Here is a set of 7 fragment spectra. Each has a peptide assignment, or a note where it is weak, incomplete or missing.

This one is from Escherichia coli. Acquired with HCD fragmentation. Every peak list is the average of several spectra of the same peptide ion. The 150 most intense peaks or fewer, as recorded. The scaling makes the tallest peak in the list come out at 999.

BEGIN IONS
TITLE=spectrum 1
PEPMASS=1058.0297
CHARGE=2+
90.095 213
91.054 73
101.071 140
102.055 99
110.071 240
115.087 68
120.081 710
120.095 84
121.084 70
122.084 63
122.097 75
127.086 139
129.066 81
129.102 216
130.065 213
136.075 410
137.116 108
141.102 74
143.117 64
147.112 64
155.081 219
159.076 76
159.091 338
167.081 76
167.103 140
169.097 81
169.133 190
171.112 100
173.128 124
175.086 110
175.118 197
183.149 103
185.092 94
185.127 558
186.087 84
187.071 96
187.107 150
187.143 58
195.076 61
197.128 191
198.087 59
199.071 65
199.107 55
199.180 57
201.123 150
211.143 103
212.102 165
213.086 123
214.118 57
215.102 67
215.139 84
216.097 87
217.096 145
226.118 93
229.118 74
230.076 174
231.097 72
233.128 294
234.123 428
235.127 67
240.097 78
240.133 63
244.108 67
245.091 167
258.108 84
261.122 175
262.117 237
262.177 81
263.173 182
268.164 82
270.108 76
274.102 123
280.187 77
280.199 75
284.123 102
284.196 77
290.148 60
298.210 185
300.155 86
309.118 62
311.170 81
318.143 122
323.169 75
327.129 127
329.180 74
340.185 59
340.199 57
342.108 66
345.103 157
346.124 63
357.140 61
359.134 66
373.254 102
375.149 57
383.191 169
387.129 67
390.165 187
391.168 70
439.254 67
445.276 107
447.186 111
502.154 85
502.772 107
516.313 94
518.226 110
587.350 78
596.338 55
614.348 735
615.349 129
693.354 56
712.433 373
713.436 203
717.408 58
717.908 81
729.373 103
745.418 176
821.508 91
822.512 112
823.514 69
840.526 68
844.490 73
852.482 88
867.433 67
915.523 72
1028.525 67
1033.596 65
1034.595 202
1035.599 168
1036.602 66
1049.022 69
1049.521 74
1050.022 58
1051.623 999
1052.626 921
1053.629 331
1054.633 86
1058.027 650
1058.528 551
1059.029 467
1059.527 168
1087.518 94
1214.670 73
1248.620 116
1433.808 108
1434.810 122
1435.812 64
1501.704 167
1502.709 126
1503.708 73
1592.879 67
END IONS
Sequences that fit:
1. LR[+10.0083]ESGWQGYWIDAASSLR[+10.0083] (strong)
Marked peaks: 101.071 -> immonium Q, 102.055 -> immonium E, 136.075 -> immonium Y, 159.091 -> immonium W, 185.127 -> y1, 263.173 -> b2-NH3, 280.199 -> b2, 298.210 -> y2, 596.338 -> y6-H2O, 614.348 -> y6, 615.349 -> y6 13C, 729.373 -> y7, 867.433 -> b7, 1049.022 -> precursor-H2O²⁺, 1049.521 -> precursor-H2O²⁺ 13C, 1050.022 -> precursor-H2O²⁺ 13C2, 1058.027 -> precursor²⁺, 1058.528 -> precursor²⁺ 13C, 1059.029 -> precursor²⁺ 13C2, 1059.527 -> a9, 1087.518 -> b9, 1248.620 -> y11, 1501.704 -> b12, 1502.709 -> b12 13C, 1503.708 -> b12 13C2

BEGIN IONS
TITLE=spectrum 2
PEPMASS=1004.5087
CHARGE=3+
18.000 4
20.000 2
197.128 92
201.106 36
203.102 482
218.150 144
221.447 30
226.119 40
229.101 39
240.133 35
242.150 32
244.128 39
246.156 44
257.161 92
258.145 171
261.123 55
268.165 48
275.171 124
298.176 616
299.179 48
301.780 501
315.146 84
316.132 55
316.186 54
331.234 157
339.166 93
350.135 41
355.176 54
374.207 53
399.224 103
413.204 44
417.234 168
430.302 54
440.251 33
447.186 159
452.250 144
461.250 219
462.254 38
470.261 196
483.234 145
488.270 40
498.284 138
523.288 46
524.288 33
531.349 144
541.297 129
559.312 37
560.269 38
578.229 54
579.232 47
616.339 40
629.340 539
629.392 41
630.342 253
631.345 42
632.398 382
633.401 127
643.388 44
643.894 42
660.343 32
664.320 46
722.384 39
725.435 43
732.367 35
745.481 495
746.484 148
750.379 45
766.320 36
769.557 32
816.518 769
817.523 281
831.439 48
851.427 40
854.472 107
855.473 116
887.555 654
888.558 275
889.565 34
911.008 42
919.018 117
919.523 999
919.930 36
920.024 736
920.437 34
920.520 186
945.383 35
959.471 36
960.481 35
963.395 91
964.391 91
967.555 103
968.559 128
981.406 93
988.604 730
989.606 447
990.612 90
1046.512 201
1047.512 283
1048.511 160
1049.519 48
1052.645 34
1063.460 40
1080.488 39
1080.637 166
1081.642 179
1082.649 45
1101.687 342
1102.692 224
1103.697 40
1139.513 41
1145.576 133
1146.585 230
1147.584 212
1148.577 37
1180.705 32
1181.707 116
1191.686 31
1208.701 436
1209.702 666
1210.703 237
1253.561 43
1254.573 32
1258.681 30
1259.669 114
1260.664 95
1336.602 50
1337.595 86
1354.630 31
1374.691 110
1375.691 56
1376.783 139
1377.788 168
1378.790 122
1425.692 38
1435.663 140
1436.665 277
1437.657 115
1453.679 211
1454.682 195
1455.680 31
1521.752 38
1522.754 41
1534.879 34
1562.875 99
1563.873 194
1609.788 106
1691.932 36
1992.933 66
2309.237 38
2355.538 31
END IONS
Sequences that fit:
1. PHVNVGT[+79.9663]IGHVDHGKT[+79.9663]TLTAAITTVLAK (weak)
2. PHVNVGT[+79.9663]IGHVDHGKTT[+79.9663]LTAAITTVLAK (very weak)
Marked peaks for the leading candidate: 218.150 -> y2, 226.119 -> int. TAA-H2O, 244.128 -> int. TAA, 298.176 -> int. TLT-H2O, 299.179 -> int. TLT-H2O 13C, 316.186 -> int. TLT, 331.234 -> y3, 430.302 -> y4, 531.349 -> y5, 632.398 -> y6, 633.401 -> y6 13C, 643.388 -> y13-H3PO4²⁺, 643.894 -> y13-H3PO4²⁺ 13C, 745.481 -> y7, 746.484 -> y7 13C, 816.518 -> y8, 817.523 -> y8 13C, 887.555 -> y9, 888.558 -> y9 13C, 889.565 -> y9 13C2, 988.604 -> y10, 989.606 -> y10 13C, 990.612 -> y10 13C2, 1101.687 -> y11, 1102.692 -> y11 13C, 1103.697 -> y11 13C2

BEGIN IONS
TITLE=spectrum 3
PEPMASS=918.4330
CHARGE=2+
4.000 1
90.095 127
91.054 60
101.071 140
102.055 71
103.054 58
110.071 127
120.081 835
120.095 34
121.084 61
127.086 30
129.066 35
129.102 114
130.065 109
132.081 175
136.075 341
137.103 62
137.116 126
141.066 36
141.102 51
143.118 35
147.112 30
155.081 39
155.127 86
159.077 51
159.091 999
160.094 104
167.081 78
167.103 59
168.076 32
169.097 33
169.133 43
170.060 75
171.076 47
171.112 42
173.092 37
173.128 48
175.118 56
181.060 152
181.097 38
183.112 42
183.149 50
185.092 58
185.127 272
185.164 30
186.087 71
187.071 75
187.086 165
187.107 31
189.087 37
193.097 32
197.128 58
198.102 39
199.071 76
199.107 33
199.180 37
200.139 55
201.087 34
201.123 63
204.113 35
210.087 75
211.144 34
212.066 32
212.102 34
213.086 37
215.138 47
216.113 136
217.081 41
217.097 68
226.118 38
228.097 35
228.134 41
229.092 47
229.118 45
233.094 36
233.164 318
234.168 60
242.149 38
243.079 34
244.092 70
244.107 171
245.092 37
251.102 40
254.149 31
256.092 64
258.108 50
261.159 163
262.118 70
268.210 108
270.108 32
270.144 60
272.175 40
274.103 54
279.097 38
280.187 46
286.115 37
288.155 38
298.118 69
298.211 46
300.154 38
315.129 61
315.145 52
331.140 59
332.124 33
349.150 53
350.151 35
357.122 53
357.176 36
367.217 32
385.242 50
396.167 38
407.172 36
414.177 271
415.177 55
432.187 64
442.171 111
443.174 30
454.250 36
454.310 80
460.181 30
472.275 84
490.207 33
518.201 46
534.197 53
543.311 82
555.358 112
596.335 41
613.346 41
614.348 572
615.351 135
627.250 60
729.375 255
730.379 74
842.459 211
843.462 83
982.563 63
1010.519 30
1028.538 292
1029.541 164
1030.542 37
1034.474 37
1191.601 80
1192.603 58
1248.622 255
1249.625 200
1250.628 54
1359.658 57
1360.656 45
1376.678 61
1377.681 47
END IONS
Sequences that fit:
1. ESGWQGYWIDAASSLR[+10.0083] (very strong)
Marked peaks: 101.071 -> immonium Q, 102.055 -> a1, 136.075 -> immonium Y, 159.091 -> immonium W, 160.094 -> immonium W 13C, 185.127 -> y1, 189.087 -> a2, 199.071 -> b2-H2O, 217.081 -> b2, 256.092 -> b3-H2O, 258.108 -> int. DAA, 270.144 -> int. SSL-H2O, 274.103 -> b3, 288.155 -> int. SSL, 298.211 -> y2, 300.154 -> int. IDA, 331.140 -> int. SGW, 349.150 -> int. QGY, 385.242 -> y3, 407.172 -> int. GYW, 432.187 -> a4, 442.171 -> b4-H2O, 443.174 -> b4-H2O 13C, 460.181 -> b4, 472.275 -> y4, 543.311 -> y5, 596.335 -> y6-H2O, 614.348 -> y6, 615.351 -> y6 13C, 627.250 -> b6-H2O, 729.375 -> y7, 730.379 -> y7 13C, 842.459 -> y8, 843.462 -> y8 13C, 1010.519 -> y9-H2O, 1028.538 -> y9, 1029.541 -> y9 13C, 1030.542 -> y9 13C2, 1191.601 -> y10, 1192.603 -> y10 13C, 1248.622 -> y11, 1249.625 -> y11 13C, 1250.628 -> y11 13C2, 1359.658 -> y12-NH3, 1360.656 -> y12-NH3 13C, 1376.678 -> y12, 1377.681 -> y12 13C

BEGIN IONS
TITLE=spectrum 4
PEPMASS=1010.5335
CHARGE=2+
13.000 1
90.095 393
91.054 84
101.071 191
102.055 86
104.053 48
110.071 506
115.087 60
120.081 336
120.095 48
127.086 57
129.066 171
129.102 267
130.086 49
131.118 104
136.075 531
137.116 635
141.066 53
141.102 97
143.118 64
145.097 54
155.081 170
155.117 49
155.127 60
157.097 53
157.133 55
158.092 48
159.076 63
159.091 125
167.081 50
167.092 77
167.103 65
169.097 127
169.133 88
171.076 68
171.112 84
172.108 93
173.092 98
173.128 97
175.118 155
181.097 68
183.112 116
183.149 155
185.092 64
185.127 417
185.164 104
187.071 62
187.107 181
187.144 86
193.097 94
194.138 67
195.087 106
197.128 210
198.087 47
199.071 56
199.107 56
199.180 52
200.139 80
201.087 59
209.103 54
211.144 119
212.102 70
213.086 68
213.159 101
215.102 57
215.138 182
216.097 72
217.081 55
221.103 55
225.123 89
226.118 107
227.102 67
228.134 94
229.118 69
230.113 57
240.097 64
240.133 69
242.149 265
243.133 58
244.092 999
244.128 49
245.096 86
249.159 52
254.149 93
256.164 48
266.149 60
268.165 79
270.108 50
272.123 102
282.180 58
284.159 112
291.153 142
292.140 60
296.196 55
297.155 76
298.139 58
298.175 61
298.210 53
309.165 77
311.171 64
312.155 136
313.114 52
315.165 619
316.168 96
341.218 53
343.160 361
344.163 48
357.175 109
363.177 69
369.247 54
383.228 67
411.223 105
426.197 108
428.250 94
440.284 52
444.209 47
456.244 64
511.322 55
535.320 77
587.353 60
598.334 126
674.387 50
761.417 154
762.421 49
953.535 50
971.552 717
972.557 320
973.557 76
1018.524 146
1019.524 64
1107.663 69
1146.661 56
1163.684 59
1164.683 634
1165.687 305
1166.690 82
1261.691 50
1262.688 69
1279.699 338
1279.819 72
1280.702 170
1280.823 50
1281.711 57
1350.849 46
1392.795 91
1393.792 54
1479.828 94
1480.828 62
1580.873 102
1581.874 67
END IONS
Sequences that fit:
1. AGDVITSLN[+0.9840]GK[+0.9840]PISSFAALR[+0.9840] (weak)
Marked peaks: 101.071 -> a2, 120.081 -> immonium F, 129.066 -> b2, 158.092 -> y1-H2O, 159.076 -> y1-NH3, 216.097 -> a3, 244.092 -> b3, 245.096 -> b3 13C, 315.165 -> a4, 316.168 -> a4 13C, 343.160 -> b4, 344.163 -> b4 13C, 428.250 -> a5, 456.244 -> b5

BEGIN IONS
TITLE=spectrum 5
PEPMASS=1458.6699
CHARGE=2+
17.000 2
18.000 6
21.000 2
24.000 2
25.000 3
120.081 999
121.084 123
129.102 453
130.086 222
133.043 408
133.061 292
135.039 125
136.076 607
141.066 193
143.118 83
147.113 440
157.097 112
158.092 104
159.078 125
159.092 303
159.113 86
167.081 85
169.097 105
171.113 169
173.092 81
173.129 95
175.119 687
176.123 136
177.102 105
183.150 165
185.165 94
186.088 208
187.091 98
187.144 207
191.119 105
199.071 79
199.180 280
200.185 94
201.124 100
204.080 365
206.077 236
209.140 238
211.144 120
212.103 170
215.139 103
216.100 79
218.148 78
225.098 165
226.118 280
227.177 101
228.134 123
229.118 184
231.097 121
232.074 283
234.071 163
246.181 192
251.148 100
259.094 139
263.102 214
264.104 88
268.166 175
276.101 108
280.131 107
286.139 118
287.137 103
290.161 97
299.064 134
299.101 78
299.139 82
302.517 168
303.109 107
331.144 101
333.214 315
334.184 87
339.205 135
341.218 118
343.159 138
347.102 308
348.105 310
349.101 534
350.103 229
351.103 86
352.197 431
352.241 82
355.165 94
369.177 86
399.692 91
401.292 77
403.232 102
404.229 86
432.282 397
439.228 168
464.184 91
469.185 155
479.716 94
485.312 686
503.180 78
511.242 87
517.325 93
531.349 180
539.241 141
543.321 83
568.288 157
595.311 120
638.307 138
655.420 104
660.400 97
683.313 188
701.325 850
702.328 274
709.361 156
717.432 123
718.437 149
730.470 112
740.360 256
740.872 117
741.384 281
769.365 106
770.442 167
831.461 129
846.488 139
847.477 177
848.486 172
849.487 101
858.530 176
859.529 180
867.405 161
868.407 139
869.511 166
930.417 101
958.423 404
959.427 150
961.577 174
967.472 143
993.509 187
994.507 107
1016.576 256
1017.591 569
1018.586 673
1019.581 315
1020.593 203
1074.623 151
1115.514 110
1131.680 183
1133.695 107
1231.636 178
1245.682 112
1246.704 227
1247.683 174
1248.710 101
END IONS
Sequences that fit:
1. TIHSFDPC[+57.0215]M[+15.9949]ACAVHVVDADGNEVVSVK (strong)
Marked peaks: 120.081 -> immonium F, 121.084 -> immonium F 13C, 129.102 -> y1-H2O, 130.086 -> y1-NH3, 133.043 -> immonium C(cam), 147.113 -> y1, 187.144 -> a2, 215.139 -> b2, 246.181 -> y2, 286.139 -> int. VDA, 333.214 -> y3, 334.184 -> b3-H2O, 343.159 -> int. NEV, 352.197 -> b3, 432.282 -> y4, 439.228 -> b4, 531.349 -> y5, 568.288 -> b5-H2O, 660.400 -> y6, 683.313 -> b6-H2O, 701.325 -> b6, 702.328 -> b6 13C, 831.461 -> y8, 1115.514 -> y11-NH3

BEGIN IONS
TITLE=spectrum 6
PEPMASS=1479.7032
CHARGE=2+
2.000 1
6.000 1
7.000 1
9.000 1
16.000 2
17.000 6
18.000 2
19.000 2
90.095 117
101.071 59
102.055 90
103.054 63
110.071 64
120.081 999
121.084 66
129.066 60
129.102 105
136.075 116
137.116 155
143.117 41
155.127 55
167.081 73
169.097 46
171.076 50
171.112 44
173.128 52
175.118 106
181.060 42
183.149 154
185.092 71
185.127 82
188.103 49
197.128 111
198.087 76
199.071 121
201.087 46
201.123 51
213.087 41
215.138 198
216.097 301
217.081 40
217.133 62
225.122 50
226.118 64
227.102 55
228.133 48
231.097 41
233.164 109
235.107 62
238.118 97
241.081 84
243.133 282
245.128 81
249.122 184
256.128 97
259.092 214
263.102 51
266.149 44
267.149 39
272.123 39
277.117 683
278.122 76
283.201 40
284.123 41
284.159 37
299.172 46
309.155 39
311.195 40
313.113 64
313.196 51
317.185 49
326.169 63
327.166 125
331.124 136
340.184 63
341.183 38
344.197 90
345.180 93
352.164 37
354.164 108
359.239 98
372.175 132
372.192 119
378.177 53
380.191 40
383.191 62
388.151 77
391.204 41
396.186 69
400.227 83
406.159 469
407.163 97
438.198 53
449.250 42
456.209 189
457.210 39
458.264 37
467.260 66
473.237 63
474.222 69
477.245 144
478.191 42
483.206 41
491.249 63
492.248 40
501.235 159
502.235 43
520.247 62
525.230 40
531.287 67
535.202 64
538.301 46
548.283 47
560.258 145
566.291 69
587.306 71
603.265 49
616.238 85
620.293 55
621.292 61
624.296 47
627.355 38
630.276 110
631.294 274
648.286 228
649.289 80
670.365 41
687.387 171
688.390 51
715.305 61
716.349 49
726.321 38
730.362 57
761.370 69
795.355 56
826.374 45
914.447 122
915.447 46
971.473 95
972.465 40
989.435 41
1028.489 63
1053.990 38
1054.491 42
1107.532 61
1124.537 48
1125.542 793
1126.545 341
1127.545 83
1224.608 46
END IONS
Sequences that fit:
1. EIFEELFPLPSAAEC[+58.0055]VPGGPSVAC[+57.0215]SSAK[+8.0142] (very strong)
Marked peaks: 102.055 -> a1, 120.081 -> immonium F, 121.084 -> immonium F 13C, 137.116 -> y1-H2O, 155.127 -> y1, 215.138 -> a2, 225.122 -> b2-H2O, 238.118 -> int. PSA-H2O, 243.133 -> b2, 256.128 -> int. PSA, 266.149 -> int. PSV-H2O, 272.123 -> int. AAE, 284.159 -> int. PSV, 309.155 -> int. PGGP, 313.196 -> y3, 327.166 -> int. PSAA, 341.183 -> int. GPSV, 354.164 -> int. EEL-H2O, 372.175 -> int. EEL, 372.192 -> b3-H2O, 388.151 -> int. FEE-H2O, 396.186 -> int. PGGPS, 400.227 -> y4, 406.159 -> int. FEE, 407.163 -> int. FEE 13C, 456.209 -> int. PSAAE, 457.210 -> int. PSAAE 13C, 501.235 -> b4-H2O, 502.235 -> b4-H2O 13C, 560.258 -> y5, 620.293 -> a5, 630.276 -> b5-H2O, 631.294 -> y6, 648.286 -> b5, 649.289 -> b5 13C, 730.362 -> y7, 761.370 -> b6, 914.447 -> y9, 915.447 -> y9 13C, 971.473 -> y10, 972.465 -> y10 13C, 1028.489 -> y11, 1107.532 -> y12-H2O, 1125.542 -> y12, 1126.545 -> y12 13C, 1127.545 -> y12 13C2, 1224.608 -> y13

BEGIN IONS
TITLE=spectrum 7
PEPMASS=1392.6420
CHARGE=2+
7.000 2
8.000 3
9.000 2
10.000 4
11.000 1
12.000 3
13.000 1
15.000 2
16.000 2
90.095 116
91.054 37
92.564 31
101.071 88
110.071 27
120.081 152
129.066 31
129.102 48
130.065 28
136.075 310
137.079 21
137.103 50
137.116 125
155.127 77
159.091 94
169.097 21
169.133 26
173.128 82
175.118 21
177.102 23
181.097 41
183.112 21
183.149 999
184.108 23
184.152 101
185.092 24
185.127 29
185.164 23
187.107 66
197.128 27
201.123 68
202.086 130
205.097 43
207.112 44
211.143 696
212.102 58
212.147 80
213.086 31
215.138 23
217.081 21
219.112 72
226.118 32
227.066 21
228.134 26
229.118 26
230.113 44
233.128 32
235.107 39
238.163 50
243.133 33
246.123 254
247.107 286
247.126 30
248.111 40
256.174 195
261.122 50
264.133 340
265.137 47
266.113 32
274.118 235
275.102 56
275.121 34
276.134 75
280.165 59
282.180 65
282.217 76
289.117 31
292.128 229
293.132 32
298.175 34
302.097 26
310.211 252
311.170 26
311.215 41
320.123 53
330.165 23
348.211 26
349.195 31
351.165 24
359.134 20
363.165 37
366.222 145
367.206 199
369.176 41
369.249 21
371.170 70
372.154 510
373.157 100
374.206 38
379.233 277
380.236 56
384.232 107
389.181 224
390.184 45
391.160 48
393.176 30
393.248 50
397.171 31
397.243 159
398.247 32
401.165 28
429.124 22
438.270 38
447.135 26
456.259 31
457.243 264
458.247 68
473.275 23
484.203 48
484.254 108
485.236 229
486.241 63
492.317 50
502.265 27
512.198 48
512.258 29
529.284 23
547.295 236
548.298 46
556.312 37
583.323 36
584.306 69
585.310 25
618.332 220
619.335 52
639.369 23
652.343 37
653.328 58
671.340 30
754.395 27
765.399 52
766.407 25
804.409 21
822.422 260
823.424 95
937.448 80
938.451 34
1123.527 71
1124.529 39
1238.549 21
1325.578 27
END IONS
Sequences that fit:
1. QYPIVSIEDGLDESDWDGFAYQTK[+8.0142] (very strong)
Marked peaks: 101.071 -> a1, 120.081 -> immonium F, 136.075 -> immonium Y, 137.079 -> immonium Y 13C, 137.116 -> y1-H2O, 155.127 -> y1, 159.091 -> immonium W, 169.097 -> int. VS-H2O, 173.128 -> int. SI-CO, 177.102 -> int. GF-CO, 183.112 -> int. SI-H2O, 183.149 -> int. PI-CO, 184.152 -> int. PI-CO 13C, 187.107 -> int. VS, 201.123 -> int. SI, 205.097 -> int. GF, 207.112 -> int. AY-CO, 211.143 -> int. PI, 212.102 -> int. QT-H2O, 212.147 -> int. PI 13C, 215.138 -> int. IE-CO, 217.081 -> int. ES, 219.112 -> int. FA, 229.118 -> int. LD, 230.113 -> int. QT, 233.128 -> int. YP-CO, 235.107 -> int. AY, 238.163 -> y2-H2O, 243.133 -> int. IE, 256.174 -> y2, 261.122 -> int. YP, 264.133 -> a2, 265.137 -> a2 13C, 274.118 -> b2-H2O, 275.102 -> b2-NH3, 275.121 -> b2-H2O 13C, 276.134 -> int. GFA, 292.128 -> b2, 293.132 -> b2 13C, 302.097 -> int. EDG, 310.211 -> int. PIV, 311.215 -> int. PIV 13C, 320.123 -> int. DGF, 330.165 -> int. SIE, 359.134 -> int. WDG, 363.165 -> int. AYQ, 366.222 -> y3-H2O, 367.206 -> y3-NH3, 371.170 -> b3-H2O, 372.154 -> b3-NH3, 373.157 -> b3-NH3 13C, 374.206 -> int. YPI, 384.232 -> y3, 389.181 -> b3, 390.184 -> b3 13C, 391.160 -> int. DGFA, 393.176 -> int. YQT, 397.243 -> int. PIVS, 398.247 -> int. PIVS 13C, 401.165 -> int. DGLD, 447.135 -> int. DESD, 473.275 -> int. YPIV, 484.254 -> b4-H2O, 485.236 -> b4-NH3, 486.241 -> b4-NH3 13C, 502.265 -> b4, 529.284 -> y4-H2O, 547.295 -> y4, 548.298 -> y4 13C, 583.323 -> b5-H2O, 584.306 -> b5-NH3, 585.310 -> b5-NH3 13C, 618.332 -> y5, 619.335 -> y5 13C, 639.369 -> int. PIVSIE, 671.340 -> b6-NH3, 765.399 -> y6, 766.407 -> y6 13C, 804.409 -> y7-H2O, 822.422 -> y7, 823.424 -> y7 13C, 937.448 -> y8, 938.451 -> y8 13C, 1123.527 -> y9, 1124.529 -> y9 13C, 1238.549 -> y10, 1325.578 -> y11